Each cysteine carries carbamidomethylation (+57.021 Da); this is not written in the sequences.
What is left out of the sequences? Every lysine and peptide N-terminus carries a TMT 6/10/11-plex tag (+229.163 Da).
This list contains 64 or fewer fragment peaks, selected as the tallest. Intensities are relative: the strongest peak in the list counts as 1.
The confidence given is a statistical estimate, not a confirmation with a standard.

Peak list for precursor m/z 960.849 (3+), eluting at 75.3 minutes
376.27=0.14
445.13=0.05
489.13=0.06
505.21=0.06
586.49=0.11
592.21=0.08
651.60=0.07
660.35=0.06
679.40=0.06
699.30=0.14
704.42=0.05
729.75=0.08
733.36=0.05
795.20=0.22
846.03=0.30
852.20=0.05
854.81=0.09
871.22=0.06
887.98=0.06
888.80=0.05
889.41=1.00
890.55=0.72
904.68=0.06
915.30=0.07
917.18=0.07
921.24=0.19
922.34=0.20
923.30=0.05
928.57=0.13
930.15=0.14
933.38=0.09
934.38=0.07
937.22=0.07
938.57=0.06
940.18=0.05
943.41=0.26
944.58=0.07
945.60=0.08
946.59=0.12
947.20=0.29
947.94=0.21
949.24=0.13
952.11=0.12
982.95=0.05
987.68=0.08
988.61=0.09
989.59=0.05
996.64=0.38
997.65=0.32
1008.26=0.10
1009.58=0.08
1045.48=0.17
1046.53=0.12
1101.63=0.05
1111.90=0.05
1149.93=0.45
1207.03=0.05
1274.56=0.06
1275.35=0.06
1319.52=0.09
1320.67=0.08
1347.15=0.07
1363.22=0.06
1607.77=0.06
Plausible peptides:
1. QFSPTMSPTLSSITQGVPLDTSK | very strong
Modified residues: only the fixed ones
Chemical formula: C121[13C]8H212N28[15N]2O41S
Theoretical neutral mass: 2879.5356 Da
Intensity explained: 54%
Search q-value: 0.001
Precursor neutral mass: 2879.525 Da
What each peak is:
376.27=0.14 [y(1)]
445.13=0.05 [?]
489.13=0.06 [?]
505.21=0.06 [b(2)]
586.49=0.11 [?]
592.21=0.08 [b(3)]
651.60=0.07 [?]
660.35=0.06 [?]
679.40=0.06 [y(4)]
699.30=0.14 [?]
704.42=0.05 [?]
729.75=0.08 [?]
733.36=0.05 [?]
795.20=0.22 [b(13)-H2O^2+ or b(13)-NH3^2+]
846.03=0.30 [?]
852.20=0.05 [?]
854.81=0.09 [b(14)^2+]
871.22=0.06 [?]
887.98=0.06 [?]
888.80=0.05 [?]
889.41=1.00 [y(6)]
890.55=0.72 [y(6) isotope]
904.68=0.06 [?]
915.30=0.07 [?]
917.18=0.07 [?]
921.24=0.19 [b(6)]
922.34=0.20 [?]
923.30=0.05 [?]
928.57=0.13 [?]
930.15=0.14 [?]
933.38=0.09 [?]
934.38=0.07 [?]
937.22=0.07 [y(16)^2+]
938.57=0.06 [?]
940.18=0.05 [?]
943.41=0.26 [?]
944.58=0.07 [?]
945.60=0.08 [?]
946.59=0.12 [?]
947.20=0.29 [b(16)^2+]
947.94=0.21 [?]
949.24=0.13 [?]
952.11=0.12 [?]
982.95=0.05 [?]
987.68=0.08 [b(17)-H2O^2+]
988.61=0.09 [y(7)]
989.59=0.05 [y(7) isotope]
996.64=0.38 [b(17)^2+]
997.65=0.32 [?]
1008.26=0.10 [b(7)]
1009.58=0.08 [?]
1045.48=0.17 [y(8)]
1046.53=0.12 [y(8) isotope]
1101.63=0.05 [b(19)^2+]
1111.90=0.05 [?]
1149.93=0.45 [b(20)-H2O^2+]
1207.03=0.05 [?]
1274.56=0.06 [y(10)]
1275.35=0.06 [?]
1319.52=0.09 [b(10)]
1320.67=0.08 [b(10) isotope]
1347.15=0.07 [?]
1363.22=0.06 [?]
1607.77=0.06 [?]

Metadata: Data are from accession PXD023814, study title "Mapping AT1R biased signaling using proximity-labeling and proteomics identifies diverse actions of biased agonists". The sample is from Homo sapiens. Experimental condition: material: cells (streptavidin-enriched proximity-labeled proteins); genotype: doxycycline-inducible AT1R-APEX overexpression; extract: biotin-streptavidin enrichment; method: TMT multiplexed labeling, Orbitrap. The digest was prepared with trypsin. Note that fragmentation was by CID. Fragment masses are of low resolution, good to about 0.5 m/z.